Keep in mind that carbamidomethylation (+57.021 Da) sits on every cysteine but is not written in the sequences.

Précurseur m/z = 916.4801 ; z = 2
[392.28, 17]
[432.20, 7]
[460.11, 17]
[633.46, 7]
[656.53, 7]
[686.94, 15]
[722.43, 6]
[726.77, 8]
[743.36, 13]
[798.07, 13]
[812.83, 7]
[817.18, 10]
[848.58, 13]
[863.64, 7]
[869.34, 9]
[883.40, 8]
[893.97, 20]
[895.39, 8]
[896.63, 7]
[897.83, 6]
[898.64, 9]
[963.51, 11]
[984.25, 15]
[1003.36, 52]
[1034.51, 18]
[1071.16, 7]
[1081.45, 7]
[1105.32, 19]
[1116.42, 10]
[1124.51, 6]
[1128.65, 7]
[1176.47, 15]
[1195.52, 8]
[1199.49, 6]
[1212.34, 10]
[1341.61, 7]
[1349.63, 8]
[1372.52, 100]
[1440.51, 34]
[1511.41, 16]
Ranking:
1. FAVAAPVAAADSGAAAVASSK [0.99]
PTMs: none | Formula: C80H130N22O27 | Monoisotopic mass: 1830.9476 Da | Explained intensity: 65% | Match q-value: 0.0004 | Protein's organism: Oryza sativa | Precursor neutral mass: 1830.946 Da
Explained peaks:
y4: 392.28
a5: 432.20
b5: 460.11
y7: 633.46
y16++: 686.94
y17++: 722.43
y9-H2O: 743.36
b9: 798.07
y10: 848.58
b10: 869.34
y11: 963.51
b11: 984.25
y12: 1034.51
b12: 1071.16
y13: 1105.32
b13: 1128.65
y14: 1176.47
b14: 1199.49
b16: 1341.61
y16: 1372.52
b17: 1440.51
b18: 1511.41

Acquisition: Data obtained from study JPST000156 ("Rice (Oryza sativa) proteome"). The specimen is from Oryza sativa. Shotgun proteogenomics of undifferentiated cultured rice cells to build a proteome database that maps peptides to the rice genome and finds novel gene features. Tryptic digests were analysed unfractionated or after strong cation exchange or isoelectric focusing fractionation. The sample: material: undifferentiated cultured cells; extract: tryptic digest. The digestion used trypsin. Mass spectrometer used: LTQ Orbitrap. Fragment tolerance: 0.5 m/z.